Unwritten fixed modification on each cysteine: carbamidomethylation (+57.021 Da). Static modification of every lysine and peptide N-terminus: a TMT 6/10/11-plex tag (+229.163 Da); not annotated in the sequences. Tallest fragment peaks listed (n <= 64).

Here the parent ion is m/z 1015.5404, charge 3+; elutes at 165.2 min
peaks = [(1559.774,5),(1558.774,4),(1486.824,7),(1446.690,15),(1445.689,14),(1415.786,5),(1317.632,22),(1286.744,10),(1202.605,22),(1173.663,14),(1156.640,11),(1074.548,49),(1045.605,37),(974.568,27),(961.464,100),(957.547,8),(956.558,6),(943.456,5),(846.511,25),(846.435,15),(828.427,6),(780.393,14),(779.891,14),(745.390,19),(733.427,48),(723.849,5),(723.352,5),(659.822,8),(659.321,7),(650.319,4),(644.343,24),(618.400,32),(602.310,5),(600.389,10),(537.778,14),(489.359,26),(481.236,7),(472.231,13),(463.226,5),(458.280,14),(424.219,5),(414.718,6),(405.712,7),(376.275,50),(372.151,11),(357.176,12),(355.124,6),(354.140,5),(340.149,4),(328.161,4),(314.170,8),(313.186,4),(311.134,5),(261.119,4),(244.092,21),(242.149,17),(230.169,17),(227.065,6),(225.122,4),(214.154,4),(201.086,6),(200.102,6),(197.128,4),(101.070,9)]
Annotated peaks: 376.275 [y1 +K]; 489.359 [y2 +L]; 618.400 [y3 +E]; 733.427 [y4 +D]; 846.511 [y5 +I]; 974.568 [y6 +Q]; 1045.605 [y7 +A]; 1173.663 [y8 +Q]; 1286.744 [y9 +L]; 1415.786 [y10 +E]; 1486.824 [y11 +A]; 458.280 [b2 +LD]; 644.343 [b4 +GE]; 745.390 [b5 +T]; 846.435 [b6 +T]; 961.464 [b7 +D]; 1074.548 [b8 +L]; 1202.605 [b9 +Q]; 1317.632 [b10 +D]; 1445.689 [b11 +Q]; 1558.774 [b12 +I]; 600.389 [y3-H2O]; 956.558 [y6-H2O]; 957.547 [y6-NH3]; 1156.640 [y8-NH3]; 828.427 [b6-H2O]; 943.456 [b7-H2O]; 200.102 [QA internal]; 201.086 [AE internal]; 214.154 [LQ-CO internal]; 242.149 [LQ internal]; 244.092 [QD internal]; 313.186 [QIA internal]; 314.170 [IAE internal]; 328.161 [QAQ internal]; 357.176 [DLQ internal]; 372.151 [QDQ internal]; 101.070 [imm(Q)]; 230.169 [whole tag]; 1446.690 [b11 isotope]; 1559.774 [b12 isotope]
Peptide call: LDGETTDLQDQIAELQAQIDELK
Probability correct: 99%
Modifications: only the fixed ones; Chemical formula: C125[13C]8H220N30[15N]2O48; Calculated mass: 3043.5967 Da; Matched intensity: 83%; Protein: Myosin heavy chain 10 (MYH10, A0ABI7Z1Y0); Species: Felis catus; Observed mass: 3043.599 Da; Order taken from the database: L1-D2, G3-E4

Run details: organism=Felis catus. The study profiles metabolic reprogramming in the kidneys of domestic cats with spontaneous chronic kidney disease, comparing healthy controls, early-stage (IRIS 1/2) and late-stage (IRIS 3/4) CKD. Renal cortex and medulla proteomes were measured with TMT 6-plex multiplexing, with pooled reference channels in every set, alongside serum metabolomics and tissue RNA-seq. Sample conditions: material: kidney cortex. The protease here was trypsin. Instrument = Orbitrap Fusion Lumos.